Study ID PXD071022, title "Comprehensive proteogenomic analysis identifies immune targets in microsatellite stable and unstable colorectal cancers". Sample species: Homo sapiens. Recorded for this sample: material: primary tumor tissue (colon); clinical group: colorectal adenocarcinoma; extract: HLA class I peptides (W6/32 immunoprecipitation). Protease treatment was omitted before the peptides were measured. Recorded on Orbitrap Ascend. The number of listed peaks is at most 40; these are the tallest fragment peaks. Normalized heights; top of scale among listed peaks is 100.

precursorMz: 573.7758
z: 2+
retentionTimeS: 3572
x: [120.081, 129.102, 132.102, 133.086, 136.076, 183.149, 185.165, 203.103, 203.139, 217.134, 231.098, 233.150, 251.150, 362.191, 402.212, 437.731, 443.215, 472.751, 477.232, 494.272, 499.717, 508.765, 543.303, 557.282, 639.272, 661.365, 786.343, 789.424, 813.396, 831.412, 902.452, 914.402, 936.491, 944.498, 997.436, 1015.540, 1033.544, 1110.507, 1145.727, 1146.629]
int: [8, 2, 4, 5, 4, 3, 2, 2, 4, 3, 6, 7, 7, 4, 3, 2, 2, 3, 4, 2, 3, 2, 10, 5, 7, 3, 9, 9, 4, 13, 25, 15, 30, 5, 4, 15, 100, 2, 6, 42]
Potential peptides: {"LHSGEDFQTL": "99%"}
Chemical formula: C50H75N13O18
Share of listed intensity explained: 16%
Bond coverage: 5 of 9
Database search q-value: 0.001
From protein: Complement C1q tumor necrosis factor-related protein 6 (C1QTNF6, Q9BXI9)
Species: Homo sapiens
Observed mass: 1145.537 Da
Residues whose order the peaks leave open: L1-H2, S3-D6
Fragment ions: y1 (132.102) | y2 (233.150) | b2 (251.150) | b6 (639.272) | b7 (786.343) | b8 (914.402) | b9-H2O (997.436) | b9-NH3 2+ (499.717) | imm. F (120.081)